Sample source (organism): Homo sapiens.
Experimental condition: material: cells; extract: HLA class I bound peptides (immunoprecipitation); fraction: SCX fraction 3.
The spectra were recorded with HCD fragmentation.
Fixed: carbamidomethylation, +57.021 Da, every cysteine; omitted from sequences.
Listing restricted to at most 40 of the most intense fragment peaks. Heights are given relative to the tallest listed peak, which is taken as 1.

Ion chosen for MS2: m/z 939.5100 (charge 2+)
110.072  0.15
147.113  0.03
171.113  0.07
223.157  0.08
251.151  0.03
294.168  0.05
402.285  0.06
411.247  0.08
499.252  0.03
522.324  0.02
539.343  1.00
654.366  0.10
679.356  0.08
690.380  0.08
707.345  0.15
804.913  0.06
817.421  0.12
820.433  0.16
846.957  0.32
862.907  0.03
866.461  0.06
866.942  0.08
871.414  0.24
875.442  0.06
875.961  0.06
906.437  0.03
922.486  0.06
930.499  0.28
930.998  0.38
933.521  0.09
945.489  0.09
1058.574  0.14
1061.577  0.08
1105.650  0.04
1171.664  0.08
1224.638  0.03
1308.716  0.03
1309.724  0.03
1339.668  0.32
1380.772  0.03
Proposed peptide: VAVNDAHLLQYN[+0.9840]HRVK, 0.90
Formula: C83H132N26O24
Intensity explained: 79%
Bonds covered: 12 of 15
From protein: Galectin-3 (LGALS3, P17931)
Position in protein: 211-226
Species: Homo sapiens
Observed mass: 1877.005 Da
Order not fixed by the main ion series: V1-A2, N4-D5, R14-V15
Peak assignments: [(539.343, "y(4)"), (930.998, "prec-17^2+"), (1339.668, "b(12)"), (930.499, "prec-18^2+"), (820.433, "b(8)"), (110.072, "immonium H"), (707.345, "b(7)"), (1058.574, "y(8)"), (817.421, "y(6)"), (654.366, "y(5)"), (933.521, "b(9)"), (945.489, "y(7)"), (690.380, "y(11)^2+"), (1171.664, "y(9)"), (679.356, "a(7)"), (1061.577, "b(10)"), (223.157, "int(HL-28)"), (171.113, "b(2)"), (804.913, "y(13)^2+"), (866.461, "b(15)^2+"), (402.285, "y(3)"), (294.168, "int(HR)"), (499.252, "b(5)"), (251.151, "int(HL)"), (1309.724, "y(10) iso1"), (147.113, "y(1)"), (1224.638, "b(11)"), (1308.716, "y(10)"), (522.324, "y(4)-17")]